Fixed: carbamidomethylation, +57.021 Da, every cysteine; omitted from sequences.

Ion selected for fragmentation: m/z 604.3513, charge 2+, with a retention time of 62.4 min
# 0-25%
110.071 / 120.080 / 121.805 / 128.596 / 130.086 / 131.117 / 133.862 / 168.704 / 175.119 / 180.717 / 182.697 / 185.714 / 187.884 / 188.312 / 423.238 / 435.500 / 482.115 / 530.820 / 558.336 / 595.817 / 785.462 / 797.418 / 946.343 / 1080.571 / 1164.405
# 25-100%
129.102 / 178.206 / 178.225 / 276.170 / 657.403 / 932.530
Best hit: FKFQVVINGR, probability 99%
Formula: C57H90N16O13 | Mass error: +0.6 ppm | Explained intensity: 36% | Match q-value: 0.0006 | Protein: Double-stranded RNA-specific adenosine deaminase (ADAR, P55265) | Species: Homo sapiens | Observed mass: 1206.688 Da | Residues whose order the peaks leave open: V6-G9
Peak identities: y1+ = 175.119; y5+ = 558.336; y6+ = 657.403; y7+ = 785.462; y8+ = 932.530; y9++ = 530.820; b2+ = 276.170; b3+ = 423.238; imm. F = 120.080

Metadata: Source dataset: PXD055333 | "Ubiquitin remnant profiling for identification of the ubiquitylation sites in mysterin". The sample was prepared from Homo sapiens. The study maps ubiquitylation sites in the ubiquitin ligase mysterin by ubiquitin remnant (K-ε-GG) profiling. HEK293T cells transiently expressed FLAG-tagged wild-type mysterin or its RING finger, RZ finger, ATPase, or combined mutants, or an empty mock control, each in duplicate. Experimental condition: strain: HEK293T; material: cells; genotype: mysterin RING finger and RZ finger mutant (H4014N/H4509A) overexpression; extract: K-ε-GG ubiquitin remnant peptide enrichment. The peptides result from digestion with trypsin. Data were collected with HCD fragmentation on Orbitrap Fusion Lumos.